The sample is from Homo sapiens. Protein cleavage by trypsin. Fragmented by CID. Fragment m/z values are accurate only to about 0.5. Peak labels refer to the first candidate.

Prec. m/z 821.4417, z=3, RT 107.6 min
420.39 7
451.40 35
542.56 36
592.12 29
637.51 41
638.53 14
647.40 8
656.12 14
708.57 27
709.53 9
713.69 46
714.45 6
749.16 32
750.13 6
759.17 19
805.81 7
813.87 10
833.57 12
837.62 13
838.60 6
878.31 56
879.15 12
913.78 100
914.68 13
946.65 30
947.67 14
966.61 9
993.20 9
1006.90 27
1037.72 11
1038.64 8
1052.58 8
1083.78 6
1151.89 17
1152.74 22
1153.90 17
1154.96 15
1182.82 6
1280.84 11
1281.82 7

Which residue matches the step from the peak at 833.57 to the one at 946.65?
Observed difference: 113.08. Matching residue: leucine or isoleucine (L/I). Residue mass: 113.08.

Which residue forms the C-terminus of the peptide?
Residue: lysine (K).

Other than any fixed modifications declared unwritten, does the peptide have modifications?
Yes, the peptide bears a TMTpro tag on the N-terminus and a TMTpro tag on K15.

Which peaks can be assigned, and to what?
451.40 y1, 637.51 y2, 708.57 y3, 837.62 y4, 966.61 y5, 1037.72 y6, 1152.74 y7, 1280.84 y8, 759.17 y10++, 420.39 b1, 647.40 b3, 833.57 b4, 946.65 b5, 1083.78 b6, 542.56 b6++, 1182.82 b7, 592.12 b7++, 656.12 b8++, 713.69 b9++, 749.16 b10++, 813.87 b11++, 878.31 b12++, 913.78 b13++, 1006.90 b14++, 638.53 y2 M+1, 709.53 y3 M+1, 838.60 y4 M+1, 947.67 b5 M+1, 1038.64 y6 M+1, 1153.90 y7 M+1, 1281.82 y8 M+1

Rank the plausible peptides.
[+304.2071]-DLNWIHVQDAEEAWK[+304.2071] - 0.99

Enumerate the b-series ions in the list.
b1, b3, b4, b5, b6, b7, b8, b9, b10, b11, b12, b13 and b14.

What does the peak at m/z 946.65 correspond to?
Ion b5 is the peak at m/z 946.65: the first 5 residues (DLNWI), charge 1+.

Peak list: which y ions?
y1, y2, y3, y4, y5, y6, y7, y8 and y10.

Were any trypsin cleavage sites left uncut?
No.